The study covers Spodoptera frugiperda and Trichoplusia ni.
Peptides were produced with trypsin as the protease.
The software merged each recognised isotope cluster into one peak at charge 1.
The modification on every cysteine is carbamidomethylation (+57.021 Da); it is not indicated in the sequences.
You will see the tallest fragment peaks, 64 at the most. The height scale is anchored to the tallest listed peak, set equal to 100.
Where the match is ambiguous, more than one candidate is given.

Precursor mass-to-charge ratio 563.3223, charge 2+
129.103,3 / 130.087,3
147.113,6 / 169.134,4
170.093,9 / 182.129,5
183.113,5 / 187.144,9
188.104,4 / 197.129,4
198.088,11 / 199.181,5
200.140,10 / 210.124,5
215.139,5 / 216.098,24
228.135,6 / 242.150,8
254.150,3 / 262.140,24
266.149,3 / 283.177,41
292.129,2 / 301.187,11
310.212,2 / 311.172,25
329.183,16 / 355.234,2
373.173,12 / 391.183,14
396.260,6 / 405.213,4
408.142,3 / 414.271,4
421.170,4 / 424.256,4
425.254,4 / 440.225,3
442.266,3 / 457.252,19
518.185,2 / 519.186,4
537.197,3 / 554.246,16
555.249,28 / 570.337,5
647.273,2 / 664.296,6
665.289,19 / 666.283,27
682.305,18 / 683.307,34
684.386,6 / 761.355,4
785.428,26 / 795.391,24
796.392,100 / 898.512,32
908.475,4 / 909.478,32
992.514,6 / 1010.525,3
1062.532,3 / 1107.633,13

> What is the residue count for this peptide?
The peptide is 10 residues long.

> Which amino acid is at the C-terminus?
Residue: arginine (R).

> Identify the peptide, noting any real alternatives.
* QVITNIPNAR (confidence 0.99)

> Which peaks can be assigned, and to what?
y8+ = 898.512, y7+ = 785.428, y4+ = 457.252, a2+ = 200.140, y6+ = 684.386, b2+ = 228.135, y5+ = 570.337, b2-H2O+ = 210.124, a4+ = 414.271, b4-H2O+ = 424.256, y4-NH3+ = 440.225, b4+ = 442.266

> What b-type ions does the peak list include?
b2 and b4.

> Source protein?
Sodium-independent sulfate anion transporter-like (LOC113491917, A0A7E5V9G2, Trichoplusia ni), residues 179 to 188.

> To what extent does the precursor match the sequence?
Theory gives m/z 563.3224; the error is then -0.1 ppm.